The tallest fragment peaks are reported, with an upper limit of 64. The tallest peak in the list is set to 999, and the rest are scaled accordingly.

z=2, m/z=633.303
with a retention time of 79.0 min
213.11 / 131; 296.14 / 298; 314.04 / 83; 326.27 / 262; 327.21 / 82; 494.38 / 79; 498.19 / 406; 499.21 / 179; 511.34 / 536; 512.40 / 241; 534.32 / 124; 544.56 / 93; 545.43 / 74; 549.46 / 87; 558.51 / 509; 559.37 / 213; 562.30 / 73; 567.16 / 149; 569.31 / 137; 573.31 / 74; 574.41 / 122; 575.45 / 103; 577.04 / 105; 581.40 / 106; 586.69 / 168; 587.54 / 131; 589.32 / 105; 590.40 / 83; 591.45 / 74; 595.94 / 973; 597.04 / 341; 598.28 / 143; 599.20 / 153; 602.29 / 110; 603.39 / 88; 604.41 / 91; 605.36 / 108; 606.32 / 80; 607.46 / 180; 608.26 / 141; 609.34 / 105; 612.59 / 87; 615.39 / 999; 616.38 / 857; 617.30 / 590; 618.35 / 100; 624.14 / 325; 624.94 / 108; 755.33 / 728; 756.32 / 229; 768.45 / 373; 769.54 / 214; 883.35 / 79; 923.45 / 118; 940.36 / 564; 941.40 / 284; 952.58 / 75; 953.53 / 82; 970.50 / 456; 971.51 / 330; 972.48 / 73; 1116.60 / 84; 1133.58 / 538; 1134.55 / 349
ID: IVLGQEQDSYGG (confidence 99%)
Molecular formula: C54H84N14O21; Theoretical neutral mass: 1264.5935 Da; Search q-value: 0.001; Species: Homo sapiens; Measured neutral mass: 1264.591 Da; Peptide ends: one end was not made by the enzyme; Order taken from the database: I1-V2, E6-Q7, D8-S9
Peak identities: 296.14 y(3) | 498.19 y(5) | 755.33 y(7) | 883.35 y(8) | 940.36 y(9) | 213.11 b(2) | 326.27 b(3) | 511.34 b(5) | 768.45 b(7) | 970.50 b(9) | 1133.58 b(10) | 494.38 b(5)-NH3 | 952.58 b(9)-H2O | 953.53 b(9)-NH3 | 1116.60 b(10)-NH3 | 624.14 prec-H2O++ | 499.21 y(5) 13C | 512.40 b(5) 13C | 756.32 y(7) 13C | 769.54 b(7) 13C | 941.40 y(9) 13C | 971.51 b(9) 13C | 1134.55 b(10) 13C

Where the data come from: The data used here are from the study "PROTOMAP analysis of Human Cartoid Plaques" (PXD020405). The specimen is from Homo sapiens. Recorded for this sample: material: carotid atherosclerotic plaque tissue; clinical group: carotid atherosclerosis; method: SDS-PAGE in-gel tryptic digest, label-free LC-MS/MS; fraction: gel band 22. The proteins were cleaved with trypsin. Note that fragmentation was by CID. Fragment masses are of low resolution, good to about 0.5 m/z.